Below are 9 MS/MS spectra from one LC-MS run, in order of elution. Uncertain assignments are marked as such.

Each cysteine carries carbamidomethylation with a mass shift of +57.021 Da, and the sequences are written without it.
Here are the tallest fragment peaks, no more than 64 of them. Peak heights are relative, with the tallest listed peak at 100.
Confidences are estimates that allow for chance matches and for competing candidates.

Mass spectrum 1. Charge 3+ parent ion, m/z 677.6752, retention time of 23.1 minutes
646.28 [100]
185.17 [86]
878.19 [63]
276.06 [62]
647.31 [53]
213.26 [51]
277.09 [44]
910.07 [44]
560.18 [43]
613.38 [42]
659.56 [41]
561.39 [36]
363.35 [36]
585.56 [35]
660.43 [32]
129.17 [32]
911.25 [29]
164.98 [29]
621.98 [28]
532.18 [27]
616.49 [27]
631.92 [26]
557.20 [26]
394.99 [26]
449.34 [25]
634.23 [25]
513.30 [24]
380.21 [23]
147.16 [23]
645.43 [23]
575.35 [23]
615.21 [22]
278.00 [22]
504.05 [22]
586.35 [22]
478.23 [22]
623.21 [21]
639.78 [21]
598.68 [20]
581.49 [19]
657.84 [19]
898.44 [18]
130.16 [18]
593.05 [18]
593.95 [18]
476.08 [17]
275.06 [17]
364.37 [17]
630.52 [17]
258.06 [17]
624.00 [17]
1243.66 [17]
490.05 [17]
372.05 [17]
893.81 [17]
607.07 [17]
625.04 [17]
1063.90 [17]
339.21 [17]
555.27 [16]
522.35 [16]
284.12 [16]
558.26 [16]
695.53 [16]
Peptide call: VLPGMHHPIQM[Oxidation]KPADSEK
Conf.: moderate
Other contenders: VLPGM[Oxidation]HHPIQMKPADSEK - very weak
Taxon: Homo sapiens
Peak labels (top candidate): y6 at 646.28, a2 at 185.17, b16++ at 878.19, y2 at 276.06, y6 13C at 647.31, b2 at 213.26, y16++ at 910.07, y3 at 363.35, y1-H2O at 129.17, y5-NH3 at 532.18, b15+++ at 557.20, y1 at 147.16, y4 at 478.23, y11++ at 630.52

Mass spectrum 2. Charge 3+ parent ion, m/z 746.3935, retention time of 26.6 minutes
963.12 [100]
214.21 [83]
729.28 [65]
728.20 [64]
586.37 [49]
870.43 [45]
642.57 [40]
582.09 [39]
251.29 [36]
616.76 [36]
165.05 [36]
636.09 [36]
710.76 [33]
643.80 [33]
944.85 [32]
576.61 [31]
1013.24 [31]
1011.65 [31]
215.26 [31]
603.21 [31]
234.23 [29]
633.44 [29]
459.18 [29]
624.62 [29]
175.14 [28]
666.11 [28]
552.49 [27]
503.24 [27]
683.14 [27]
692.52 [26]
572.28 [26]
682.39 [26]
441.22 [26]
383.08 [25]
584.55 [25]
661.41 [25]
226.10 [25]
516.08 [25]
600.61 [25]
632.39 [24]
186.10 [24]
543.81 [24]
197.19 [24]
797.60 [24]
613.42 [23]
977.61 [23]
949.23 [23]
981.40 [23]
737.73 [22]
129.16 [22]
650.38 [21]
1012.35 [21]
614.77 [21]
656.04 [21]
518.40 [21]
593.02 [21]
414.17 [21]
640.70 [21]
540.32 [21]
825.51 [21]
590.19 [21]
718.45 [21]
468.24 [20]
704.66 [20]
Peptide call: VNVGEGSHPERVKVYGPGVEK
Conf.: strong
Monoisotopic mass: 2236.1600 Da
Precursor mass error: -0.6 ppm
Taxon: Homo sapiens
Peak labels: y18++ at 963.12, b2 at 214.21, y13++ at 729.28, y6 at 586.37, y16++ at 870.43, y18+++ at 642.57, b11++ at 582.09, y11++ at 616.76, a2 at 186.10, b2-NH3 at 197.19, y1-H2O at 129.16

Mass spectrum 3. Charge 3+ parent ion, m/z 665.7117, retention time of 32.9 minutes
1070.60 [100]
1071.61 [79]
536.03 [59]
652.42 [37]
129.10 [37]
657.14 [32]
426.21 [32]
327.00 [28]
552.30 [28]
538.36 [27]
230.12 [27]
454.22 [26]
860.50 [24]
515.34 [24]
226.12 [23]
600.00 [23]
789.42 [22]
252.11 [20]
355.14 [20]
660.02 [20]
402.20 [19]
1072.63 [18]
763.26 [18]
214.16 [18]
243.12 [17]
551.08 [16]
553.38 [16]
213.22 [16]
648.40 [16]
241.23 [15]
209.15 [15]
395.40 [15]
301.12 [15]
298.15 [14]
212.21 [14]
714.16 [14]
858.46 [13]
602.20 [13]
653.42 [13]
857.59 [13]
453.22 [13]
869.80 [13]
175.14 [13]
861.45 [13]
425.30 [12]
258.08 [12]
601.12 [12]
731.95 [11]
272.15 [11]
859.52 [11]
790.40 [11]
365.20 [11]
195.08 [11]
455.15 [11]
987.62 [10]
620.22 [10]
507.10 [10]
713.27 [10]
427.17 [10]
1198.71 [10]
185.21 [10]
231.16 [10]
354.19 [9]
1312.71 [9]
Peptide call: QEGGVVINKPIAHHLLNR
Conf.: very strong
Monoisotopic mass: 1994.1174 Da
Precursor mass error: -2.1 ppm
Taxon: Homo sapiens
Peak labels: y9 at 1070.60, y9 13C at 1071.61, y9++ at 536.03, y5 at 652.42, y11++ at 657.14, b6-H2O at 552.30, a2 at 230.12, b5-NH3 or b9-H2O++ at 454.22, y7 at 860.50, y4 at 515.34, y10++ at 600.00, y6 at 789.42, b4-NH3 at 355.14, precursor-H2O+++ at 660.02, y3 at 402.20, y13++ at 763.26, y6++ at 395.40, y5 13C at 653.42, b5-H2O at 453.22, y16++ at 869.80, y1 at 175.14, y7 13C at 861.45, b2 at 258.08, b14-H2O++ at 731.95, y2-NH3 at 272.15, y6 13C at 790.40, y12++ at 713.27, y10 at 1198.71, b4-H2O at 354.19, y11 at 1312.71

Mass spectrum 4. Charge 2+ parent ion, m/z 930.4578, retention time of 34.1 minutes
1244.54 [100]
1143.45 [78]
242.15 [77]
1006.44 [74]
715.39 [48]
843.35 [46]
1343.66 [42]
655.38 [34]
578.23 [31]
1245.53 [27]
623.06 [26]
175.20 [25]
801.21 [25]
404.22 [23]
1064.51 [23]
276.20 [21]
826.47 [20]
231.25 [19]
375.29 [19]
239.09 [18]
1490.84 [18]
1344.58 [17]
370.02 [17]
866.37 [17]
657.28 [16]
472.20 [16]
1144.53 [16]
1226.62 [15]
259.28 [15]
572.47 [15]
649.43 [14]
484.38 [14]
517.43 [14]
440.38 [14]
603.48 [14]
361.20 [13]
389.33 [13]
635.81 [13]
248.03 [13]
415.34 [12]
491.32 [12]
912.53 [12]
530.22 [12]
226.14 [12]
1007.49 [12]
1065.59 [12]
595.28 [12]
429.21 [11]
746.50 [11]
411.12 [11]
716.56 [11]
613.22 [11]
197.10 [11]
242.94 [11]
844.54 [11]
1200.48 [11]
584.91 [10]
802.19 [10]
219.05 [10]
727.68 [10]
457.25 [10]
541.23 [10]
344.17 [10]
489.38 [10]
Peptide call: GAIQFVTHYQHSSTQR
Conf.: very strong
Monoisotopic mass: 1858.9074 Da
Precursor mass error: -3.4 ppm
Taxon: Homo sapiens
Peak labels: y10 at 1244.54, y9 at 1143.45, b3 at 242.15, y8 at 1006.44, y6 at 715.39, y7 at 843.35, y11 at 1343.66, y5 at 578.23, y10 13C at 1245.53, y10++ at 623.06, y1 at 175.20, y3 at 404.22, y12 at 1490.84, y11 13C at 1344.58, y14++ at 866.37, y9 13C at 1144.53, y9++ at 572.47, y4 at 491.32, y8 13C at 1007.49, y6 13C at 716.56, y7 13C at 844.54

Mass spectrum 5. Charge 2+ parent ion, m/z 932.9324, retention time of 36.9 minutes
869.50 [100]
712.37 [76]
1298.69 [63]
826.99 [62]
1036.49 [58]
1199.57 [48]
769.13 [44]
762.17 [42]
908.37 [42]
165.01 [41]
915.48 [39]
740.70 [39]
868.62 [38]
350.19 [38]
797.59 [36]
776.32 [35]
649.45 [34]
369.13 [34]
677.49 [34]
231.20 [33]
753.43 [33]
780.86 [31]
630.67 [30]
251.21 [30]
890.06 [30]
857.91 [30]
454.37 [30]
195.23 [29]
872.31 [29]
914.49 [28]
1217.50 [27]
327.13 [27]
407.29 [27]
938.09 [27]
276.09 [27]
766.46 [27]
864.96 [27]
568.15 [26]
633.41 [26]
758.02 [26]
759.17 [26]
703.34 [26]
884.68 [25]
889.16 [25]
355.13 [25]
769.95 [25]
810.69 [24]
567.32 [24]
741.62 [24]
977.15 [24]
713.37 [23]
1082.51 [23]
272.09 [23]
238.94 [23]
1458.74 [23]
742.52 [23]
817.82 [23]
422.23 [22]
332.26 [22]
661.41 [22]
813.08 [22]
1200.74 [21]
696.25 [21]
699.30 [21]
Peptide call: VLHGCVYGAQCFSNPR
Conf.: very strong
Monoisotopic mass: 1863.8509 Da
Precursor mass error: -0.3 ppm
Taxon: Homo sapiens
Peak labels: y11 at 1298.69, y14++ at 826.99, y9 at 1036.49, y10 at 1199.57, y7 at 908.37, b13++ at 740.70, b3 at 350.19, b14++ at 797.59, b2-H2O at 195.23, b4 at 407.29, b5 at 567.32, y2 at 272.09, y12 at 1458.74, b3-H2O at 332.26, y10 13C at 1200.74

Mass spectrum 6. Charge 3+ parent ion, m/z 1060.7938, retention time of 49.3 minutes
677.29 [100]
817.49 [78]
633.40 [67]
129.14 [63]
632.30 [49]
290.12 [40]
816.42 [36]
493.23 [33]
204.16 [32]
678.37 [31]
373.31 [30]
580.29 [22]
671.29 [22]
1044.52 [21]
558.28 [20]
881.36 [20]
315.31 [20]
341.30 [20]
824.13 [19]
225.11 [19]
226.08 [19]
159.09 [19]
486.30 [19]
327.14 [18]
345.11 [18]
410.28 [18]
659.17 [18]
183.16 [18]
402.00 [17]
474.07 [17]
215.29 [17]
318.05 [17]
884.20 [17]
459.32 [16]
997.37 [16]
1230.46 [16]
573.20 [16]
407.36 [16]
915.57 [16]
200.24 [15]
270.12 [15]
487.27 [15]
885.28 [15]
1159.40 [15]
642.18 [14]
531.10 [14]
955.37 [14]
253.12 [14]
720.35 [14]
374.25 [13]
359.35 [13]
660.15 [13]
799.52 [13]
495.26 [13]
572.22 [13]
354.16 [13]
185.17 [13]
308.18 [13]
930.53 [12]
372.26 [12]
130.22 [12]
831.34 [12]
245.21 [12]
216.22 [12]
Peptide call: KVMWNTAVHSEFMHDHADYGFPSCEGK
Conf.: very strong
Monoisotopic mass: 3179.3688 Da
Precursor mass error: -2.9 ppm
Taxon: Homo sapiens
Peak labels: y6 at 677.29, y16+++ at 633.40, y1-H2O at 129.14, y4 at 493.23, y2 at 204.16, y6 13C at 678.37, y5 at 580.29, y9 at 1044.52, y8 at 881.36, b3-H2O at 341.30, W immonium at 159.09, y11 at 1230.46, a2 at 200.24, y10 at 1159.40, b3 at 359.35, b8 at 930.53, b7 at 831.34

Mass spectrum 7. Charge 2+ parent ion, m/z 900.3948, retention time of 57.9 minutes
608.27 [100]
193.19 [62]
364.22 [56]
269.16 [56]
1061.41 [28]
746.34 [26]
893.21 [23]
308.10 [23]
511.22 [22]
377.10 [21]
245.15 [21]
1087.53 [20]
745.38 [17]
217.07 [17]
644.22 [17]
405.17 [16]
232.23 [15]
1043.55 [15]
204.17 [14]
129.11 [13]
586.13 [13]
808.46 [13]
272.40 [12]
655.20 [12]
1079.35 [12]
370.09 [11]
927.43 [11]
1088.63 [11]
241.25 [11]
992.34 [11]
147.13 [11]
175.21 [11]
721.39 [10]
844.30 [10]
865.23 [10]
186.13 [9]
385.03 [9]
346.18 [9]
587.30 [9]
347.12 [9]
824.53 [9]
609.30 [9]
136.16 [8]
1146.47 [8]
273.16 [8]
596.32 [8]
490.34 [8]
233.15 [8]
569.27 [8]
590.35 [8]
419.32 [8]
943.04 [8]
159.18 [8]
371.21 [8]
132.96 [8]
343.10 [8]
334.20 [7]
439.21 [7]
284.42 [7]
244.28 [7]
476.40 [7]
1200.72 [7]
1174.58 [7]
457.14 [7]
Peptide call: HMTSECFVSLPFCGK
Conf.: very strong
Monoisotopic mass: 1798.7841 Da
Precursor mass error: -5.0 ppm
Taxon: Homo sapiens
Peak labels: y5 at 608.27, y3 at 364.22, b2 at 269.16, b9-H2O at 1061.41, b6 at 746.34, b7 at 893.21, y4 at 511.22, y2 at 204.17, y1-H2O at 129.11, b5 at 586.13, y7 at 808.46, b9 at 1079.35, b3 at 370.09, a2 at 241.25, b8 at 992.34, y1 at 147.13, y6 at 721.39, y2-H2O at 186.13, y3-H2O at 346.18, y5 13C at 609.30, b5-NH3 at 569.27, y5-H2O at 590.35, b4-H2O at 439.21, b10-H2O at 1174.58, b4 at 457.14

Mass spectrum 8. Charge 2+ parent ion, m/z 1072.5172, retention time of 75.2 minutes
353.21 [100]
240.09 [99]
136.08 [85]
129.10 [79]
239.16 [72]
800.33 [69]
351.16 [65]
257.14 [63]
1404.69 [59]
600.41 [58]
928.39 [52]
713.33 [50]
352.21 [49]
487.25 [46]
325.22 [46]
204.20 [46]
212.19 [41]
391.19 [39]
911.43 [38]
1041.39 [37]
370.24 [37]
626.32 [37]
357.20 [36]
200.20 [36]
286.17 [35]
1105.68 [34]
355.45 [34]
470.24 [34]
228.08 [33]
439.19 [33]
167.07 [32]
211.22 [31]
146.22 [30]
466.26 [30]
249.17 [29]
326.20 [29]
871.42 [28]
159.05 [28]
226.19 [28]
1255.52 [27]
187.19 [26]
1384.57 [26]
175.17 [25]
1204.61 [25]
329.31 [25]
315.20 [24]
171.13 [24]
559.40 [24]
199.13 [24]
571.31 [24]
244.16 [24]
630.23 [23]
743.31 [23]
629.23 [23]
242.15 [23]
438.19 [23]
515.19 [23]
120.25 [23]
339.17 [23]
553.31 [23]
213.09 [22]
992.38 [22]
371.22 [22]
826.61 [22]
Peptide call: QQLYNLETLLQSSCDFGK
Conf.: very strong
Monoisotopic mass: 2143.0256 Da
Precursor mass error: -2.7 ppm
Taxon: Homo sapiens
Peak labels: b3-NH3 at 353.21, b2-NH3 at 240.09, Y immonium at 136.08, y1-H2O at 129.10, b2-H2O at 239.16, y7 at 800.33, y3 at 351.16, b2 at 257.14, y8 at 928.39, y6 at 713.33, y2 at 204.20, y9 at 1041.39, b3 at 370.24, y5 at 626.32, y4 at 466.26, b7-H2O at 871.42, y11 at 1255.52, y2-NH3 at 187.19, y12 at 1384.57, b5-NH3 at 630.23, b6-NH3 at 743.31, b5-H2O at 629.23, b4-H2O at 515.19, F immonium at 120.25

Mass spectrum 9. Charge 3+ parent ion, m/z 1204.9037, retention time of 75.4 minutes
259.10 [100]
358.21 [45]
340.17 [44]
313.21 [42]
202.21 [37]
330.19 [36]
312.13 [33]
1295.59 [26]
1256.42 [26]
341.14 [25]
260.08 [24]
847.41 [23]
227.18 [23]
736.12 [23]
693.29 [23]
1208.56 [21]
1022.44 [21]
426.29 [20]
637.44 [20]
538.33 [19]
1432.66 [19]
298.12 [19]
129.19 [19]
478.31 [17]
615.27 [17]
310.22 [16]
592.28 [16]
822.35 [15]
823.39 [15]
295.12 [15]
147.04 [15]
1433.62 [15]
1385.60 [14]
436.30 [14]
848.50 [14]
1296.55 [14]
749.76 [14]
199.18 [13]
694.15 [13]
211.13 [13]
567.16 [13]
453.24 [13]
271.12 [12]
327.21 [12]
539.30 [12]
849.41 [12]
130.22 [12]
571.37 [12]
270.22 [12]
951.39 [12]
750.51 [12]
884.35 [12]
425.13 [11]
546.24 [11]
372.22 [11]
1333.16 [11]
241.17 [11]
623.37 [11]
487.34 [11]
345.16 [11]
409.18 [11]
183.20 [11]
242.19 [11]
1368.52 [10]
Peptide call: SNGVLPELFQCHGTADELVLHSWAEETNSMLK
Conf.: strong
Monoisotopic mass: 3611.7025 Da
Precursor mass error: -3.7 ppm
Taxon: Homo sapiens
Peak labels: b3 at 259.10, b4 at 358.21, b4-H2O at 340.17, b2 at 202.21, a4 at 330.19, y11 at 1295.59, y6 at 693.29, y10 at 1208.56, y9 at 1022.44, y12 at 1432.66, y1-H2O at 129.19, y4 at 478.31, y5 at 592.28, y7 at 822.35, y1 at 147.04, y12 13C at 1433.62, y11 13C at 1296.55, y6 13C at 694.15, b5-H2O at 453.24, y8 at 951.39, b3-H2O at 241.17

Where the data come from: The specimen is from Homo sapiens. Sample conditions: run type: fraction series; strain: HCCLM3; material: cultured cells; health: hepatocellular carcinoma; medium: DMEM with 10% fetal bovine serum; extract: whole-cell lysate tryptic peptides, high-pH reversed-phase fractionated; fraction: 6. The digestion used trypsin. Setup: Q Exactive HF, HCD. Fragment m/z values are accurate only to about 0.5.